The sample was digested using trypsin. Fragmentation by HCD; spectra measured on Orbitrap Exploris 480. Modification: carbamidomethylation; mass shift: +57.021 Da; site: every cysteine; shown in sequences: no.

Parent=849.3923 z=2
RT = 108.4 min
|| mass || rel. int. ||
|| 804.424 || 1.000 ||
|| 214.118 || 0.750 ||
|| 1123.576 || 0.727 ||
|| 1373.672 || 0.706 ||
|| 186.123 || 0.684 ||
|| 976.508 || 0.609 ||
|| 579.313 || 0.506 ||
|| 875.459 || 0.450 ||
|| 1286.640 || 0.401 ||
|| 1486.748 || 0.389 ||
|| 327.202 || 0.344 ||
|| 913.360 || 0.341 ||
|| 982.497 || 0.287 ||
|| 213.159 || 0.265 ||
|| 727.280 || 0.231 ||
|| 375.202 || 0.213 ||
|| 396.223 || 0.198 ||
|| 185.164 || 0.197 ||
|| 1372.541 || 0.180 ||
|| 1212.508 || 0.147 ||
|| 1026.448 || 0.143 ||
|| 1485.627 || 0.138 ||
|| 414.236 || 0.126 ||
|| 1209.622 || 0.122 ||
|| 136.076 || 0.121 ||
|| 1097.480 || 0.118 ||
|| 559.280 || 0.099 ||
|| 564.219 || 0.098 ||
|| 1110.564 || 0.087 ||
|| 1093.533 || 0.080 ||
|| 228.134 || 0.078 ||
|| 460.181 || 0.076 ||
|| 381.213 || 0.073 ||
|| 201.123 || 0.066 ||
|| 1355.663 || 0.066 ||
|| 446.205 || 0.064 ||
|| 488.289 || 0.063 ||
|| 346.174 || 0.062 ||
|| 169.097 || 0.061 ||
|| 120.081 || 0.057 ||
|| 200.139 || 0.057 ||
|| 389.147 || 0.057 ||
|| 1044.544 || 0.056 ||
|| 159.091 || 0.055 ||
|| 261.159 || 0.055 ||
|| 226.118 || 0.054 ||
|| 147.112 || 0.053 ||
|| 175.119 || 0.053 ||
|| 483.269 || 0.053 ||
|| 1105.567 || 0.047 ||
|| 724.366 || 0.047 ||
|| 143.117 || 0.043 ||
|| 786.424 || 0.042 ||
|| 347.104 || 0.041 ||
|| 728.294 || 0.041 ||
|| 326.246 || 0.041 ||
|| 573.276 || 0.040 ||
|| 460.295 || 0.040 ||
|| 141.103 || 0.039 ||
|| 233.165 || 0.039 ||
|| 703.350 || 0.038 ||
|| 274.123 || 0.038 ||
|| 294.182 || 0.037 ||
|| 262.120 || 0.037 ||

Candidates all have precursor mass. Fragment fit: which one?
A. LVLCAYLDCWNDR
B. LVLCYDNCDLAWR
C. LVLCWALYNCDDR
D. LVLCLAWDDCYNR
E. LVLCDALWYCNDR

Best fit: E
The b and y ion matches total 6 for A, 6 for B, 7 for C, 7 for D and 11 for E.

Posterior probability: 0.99
Ions assigned: 175.119 -> y1, 564.219 -> y4, 727.280 -> y5, 913.360 -> y6, 1026.448 -> y7, 1097.480 -> y8, 1212.508 -> y9, 1372.541 -> y10, 1485.627 -> y11, 213.159 -> b2, 326.246 -> b3, 185.164 -> a2, 136.076 -> Imm-Y, 159.091 -> Imm-W
Probable co-eluting peptide: LFNIVQPQTAYFGAK (2+, m/z 848.96): 147.112 -> y1, 261.159 -> b2, 375.202 -> b3, 488.289 -> b4, 982.497 -> y9, 1110.564 -> y10, 1209.622 -> y11